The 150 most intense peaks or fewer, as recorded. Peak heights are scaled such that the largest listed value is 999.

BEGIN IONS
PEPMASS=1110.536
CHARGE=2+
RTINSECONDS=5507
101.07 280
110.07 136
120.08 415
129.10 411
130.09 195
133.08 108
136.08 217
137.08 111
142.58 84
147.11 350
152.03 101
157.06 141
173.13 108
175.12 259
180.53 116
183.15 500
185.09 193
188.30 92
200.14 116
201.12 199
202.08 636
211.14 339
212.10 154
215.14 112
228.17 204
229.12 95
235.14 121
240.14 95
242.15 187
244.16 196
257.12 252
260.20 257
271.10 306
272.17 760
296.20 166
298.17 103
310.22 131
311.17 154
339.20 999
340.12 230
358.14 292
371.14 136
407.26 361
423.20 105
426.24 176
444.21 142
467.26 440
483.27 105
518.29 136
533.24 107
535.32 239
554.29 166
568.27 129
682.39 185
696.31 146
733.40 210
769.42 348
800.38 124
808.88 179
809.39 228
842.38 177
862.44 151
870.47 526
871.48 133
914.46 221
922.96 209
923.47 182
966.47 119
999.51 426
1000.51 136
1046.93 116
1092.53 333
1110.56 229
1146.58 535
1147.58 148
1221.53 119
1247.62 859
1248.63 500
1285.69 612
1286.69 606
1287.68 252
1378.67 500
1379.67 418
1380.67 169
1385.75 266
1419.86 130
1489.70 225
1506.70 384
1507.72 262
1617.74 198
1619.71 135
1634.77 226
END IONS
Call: SNSSPLQQMTFETSFQFLK (0.99)
Modified residues: none; Molecular formula: C99H150N24O32S; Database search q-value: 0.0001; Protein's organism: Homo sapiens
Interpreted peaks:
Q immonium	101.07
F immonium	120.08
y1-H2O+	129.10
y1-NH3+	130.09
y1+	147.11
PL-CO internal	183.15
SP internal	185.09
b2+	202.08
PL internal	211.14
LQ internal	242.15
QQ internal	257.12
y2+	260.20
b3-H2O+	271.10
SPL internal	298.17
PLQ internal	339.20
b4-H2O+	358.14
y3+	407.26
FQF internal	423.20
PLQQ internal	467.26
y4-NH3+	518.29
y4+	535.32
b6-H2O+	568.27
y5+	682.39
y6+	769.42
y13-H2O++	808.88
y13-NH3++	809.39
b8+	842.38
y7+	870.47
y15-NH3++	914.46
y15++	922.96
y15++ 13C	923.47
y16++	966.47
y8+	999.51
y8+ 13C	1000.51
y9+	1146.58
y9+ 13C	1147.58
b11+	1221.53
y10+	1247.62
y10+ 13C	1248.63
y11+	1378.67
y11+ 13C	1379.67
y11+ 13C2	1380.67
y12-NH3+	1489.70
y12+	1506.70
y12+ 13C	1507.72
y13-NH3+	1617.74
y13+	1634.77

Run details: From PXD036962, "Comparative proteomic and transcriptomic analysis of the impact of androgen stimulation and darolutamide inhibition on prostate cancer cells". The sample was taken from Homo sapiens. For digestion, trypsin was used. Fragmentation: HCD; instrument: Q Exactive Plus.